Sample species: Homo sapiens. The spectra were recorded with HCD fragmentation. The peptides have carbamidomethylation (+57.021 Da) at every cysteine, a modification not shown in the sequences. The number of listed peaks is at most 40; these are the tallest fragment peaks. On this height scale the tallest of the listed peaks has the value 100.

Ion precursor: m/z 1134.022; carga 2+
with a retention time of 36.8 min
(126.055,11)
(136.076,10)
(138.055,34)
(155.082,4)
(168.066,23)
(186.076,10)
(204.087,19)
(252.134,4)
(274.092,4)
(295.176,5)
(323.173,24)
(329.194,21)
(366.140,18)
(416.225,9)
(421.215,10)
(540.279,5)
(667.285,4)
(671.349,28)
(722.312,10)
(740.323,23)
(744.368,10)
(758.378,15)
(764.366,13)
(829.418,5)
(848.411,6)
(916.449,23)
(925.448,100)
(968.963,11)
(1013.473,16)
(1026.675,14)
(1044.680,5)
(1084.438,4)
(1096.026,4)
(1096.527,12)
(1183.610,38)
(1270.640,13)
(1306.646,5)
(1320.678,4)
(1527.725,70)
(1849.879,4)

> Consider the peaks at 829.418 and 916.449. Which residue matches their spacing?
gap=87.031; residue=serine (S); residue mass=87.032

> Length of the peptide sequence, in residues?
Length: 25 residues.

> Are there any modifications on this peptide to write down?
No.

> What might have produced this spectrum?
* GGSESPGPAPCSPGLSASPASSPGR	near certain

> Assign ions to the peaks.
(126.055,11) [?]
(136.076,10) [?]
(138.055,34) [?]
(155.082,4) [PG internal]
(168.066,23) [?]
(186.076,10) [?]
(204.087,19) [?]
(252.134,4) [PGP internal]
(274.092,4) [?]
(295.176,5) [?]
(323.173,24) [PGPA internal]
(329.194,21) [y3]
(366.140,18) [?]
(416.225,9) [y4]
(421.215,10) [?]
(540.279,5) [?]
(667.285,4) [?]
(671.349,28) [y7]
(722.312,10) [b9-H2O]
(740.323,23) [b9]
(744.368,10) [?]
(758.378,15) [y8]
(764.366,13) [y16^2+]
(829.418,5) [y9]
(848.411,6) [y18^2+]
(916.449,23) [y10]
(925.448,100) [y20^2+]
(968.963,11) [y21^2+]
(1013.473,16) [?]
(1026.675,14) [?]
(1044.680,5) [?]
(1084.438,4) [b12]
(1096.026,4) [?]
(1096.527,12) [?]
(1183.610,38) [y13]
(1270.640,13) [y14]
(1306.646,5) [?]
(1320.678,4) [?]
(1527.725,70) [y16]
(1849.879,4) [y20]

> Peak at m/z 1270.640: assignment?
m/z 1270.640 is identified as y14, representing the last 14 residues (SPGLSASPASSPGR), charge 1+.

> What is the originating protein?
FHF complex subunit HOOK-interacting protein 1B (FHIP1B, Q8N612), residues 512 to 536.

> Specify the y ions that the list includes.
y3, y4, y7, y8, y9, y10, y13, y14, y16, y18, y20 and y21.

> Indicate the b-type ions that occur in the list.
b9 and b12.